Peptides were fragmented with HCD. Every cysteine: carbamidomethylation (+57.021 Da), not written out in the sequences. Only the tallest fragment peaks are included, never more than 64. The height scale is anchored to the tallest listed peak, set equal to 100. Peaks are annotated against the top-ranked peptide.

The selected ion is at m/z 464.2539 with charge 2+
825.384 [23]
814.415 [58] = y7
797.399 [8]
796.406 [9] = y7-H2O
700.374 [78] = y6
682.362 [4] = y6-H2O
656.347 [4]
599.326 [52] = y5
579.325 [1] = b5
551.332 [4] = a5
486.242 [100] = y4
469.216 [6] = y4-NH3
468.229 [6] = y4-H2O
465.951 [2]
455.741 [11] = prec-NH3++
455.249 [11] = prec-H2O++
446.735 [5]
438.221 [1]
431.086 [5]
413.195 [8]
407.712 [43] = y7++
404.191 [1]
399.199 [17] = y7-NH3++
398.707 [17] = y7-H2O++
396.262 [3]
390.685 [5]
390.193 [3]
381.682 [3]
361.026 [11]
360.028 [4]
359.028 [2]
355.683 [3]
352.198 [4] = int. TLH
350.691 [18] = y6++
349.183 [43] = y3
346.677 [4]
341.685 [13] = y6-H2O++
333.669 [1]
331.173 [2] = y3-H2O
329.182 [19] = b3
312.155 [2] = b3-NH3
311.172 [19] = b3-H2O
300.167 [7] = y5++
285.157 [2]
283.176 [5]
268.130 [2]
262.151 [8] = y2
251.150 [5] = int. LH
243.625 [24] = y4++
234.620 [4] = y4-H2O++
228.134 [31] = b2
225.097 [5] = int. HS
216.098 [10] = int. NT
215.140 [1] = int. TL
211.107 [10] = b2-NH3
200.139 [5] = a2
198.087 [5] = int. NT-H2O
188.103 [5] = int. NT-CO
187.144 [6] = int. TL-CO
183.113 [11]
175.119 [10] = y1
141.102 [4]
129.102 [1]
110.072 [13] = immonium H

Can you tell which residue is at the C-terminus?
R, arginine.

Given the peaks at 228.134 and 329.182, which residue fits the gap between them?
Subtraction gives 101.048, which matches the residue mass of threonine (T) (101.048).

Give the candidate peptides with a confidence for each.
INTLHSSR
Match confidence: 0.99

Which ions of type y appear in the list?
y1, y2, y3, y4, y5, y6 and y7.

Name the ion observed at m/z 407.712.
m/z 407.712 is identified as y7++, representing the last 7 residues (NTLHSSR), charge 2+.

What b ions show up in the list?
b2, b3 and b5.

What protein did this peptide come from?
CUGBP Elav-like family member 3 (CELF3, Q5SZQ8), residues 152 to 159.